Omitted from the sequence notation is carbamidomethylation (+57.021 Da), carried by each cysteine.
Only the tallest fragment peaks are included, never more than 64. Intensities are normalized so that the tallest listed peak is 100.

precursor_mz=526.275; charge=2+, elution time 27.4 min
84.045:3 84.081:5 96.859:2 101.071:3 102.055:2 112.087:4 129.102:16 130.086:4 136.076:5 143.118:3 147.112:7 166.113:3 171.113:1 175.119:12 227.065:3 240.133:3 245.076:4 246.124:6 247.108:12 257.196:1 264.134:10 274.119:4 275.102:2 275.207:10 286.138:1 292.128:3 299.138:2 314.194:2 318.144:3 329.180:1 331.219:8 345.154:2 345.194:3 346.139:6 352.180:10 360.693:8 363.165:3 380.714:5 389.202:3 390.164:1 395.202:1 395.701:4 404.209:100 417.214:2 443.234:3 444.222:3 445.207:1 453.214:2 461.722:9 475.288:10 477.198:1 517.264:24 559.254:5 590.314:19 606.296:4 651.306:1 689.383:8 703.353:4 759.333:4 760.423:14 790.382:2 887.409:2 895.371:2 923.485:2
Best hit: QYAVDAEKK
Chance of being right: 99%
Other contenders: none
Calculated monoisotopic mass: 1050.5346 Da; Intensity explained: 45%; Cleavages seen: 7 of 8; Protein's organism: Pseudomonas aeruginosa; Order taken from the database: A6-E7
Matched peaks:
precursor-18^2+ 517.264
y5 590.314
y1-18 129.102
y7 760.423
y4 475.288
y2 275.207
a2 264.134
y6 689.383
y1 147.112
b3-17 346.139
K-17 immonium 84.081
b5-18 559.254
Y immonium 136.076
y7^2+ 380.714
b2-18 274.119
b7-18 759.333
y1-17 130.086
E-18 immonium 84.045
a1 101.071
b4-18 444.222
y6^2+ 345.194
b2 292.128
b3 363.165
b3-18 345.154
b2-17 275.102
y8 923.485
E immonium 102.055
b8^2+ 453.214
b4-17 445.207
y2-18 257.196
AEK internal 329.180
AVD internal 286.138

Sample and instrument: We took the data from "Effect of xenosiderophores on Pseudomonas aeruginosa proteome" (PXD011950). The sample originates from Pseudomonas aeruginosa PAO1. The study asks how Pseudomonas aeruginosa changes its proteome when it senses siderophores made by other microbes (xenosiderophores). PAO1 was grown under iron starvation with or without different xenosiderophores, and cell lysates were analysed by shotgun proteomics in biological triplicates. Cells lysed by sonication; protein precipitated with ammonium acetate in methanol, reduced, alkylated and digested with trypsin; nanoLC-MS/MS on an EASY-nLC 1000 with a Q Exactive Plus, label-free shotgun proteomics. Cleaved with trypsin.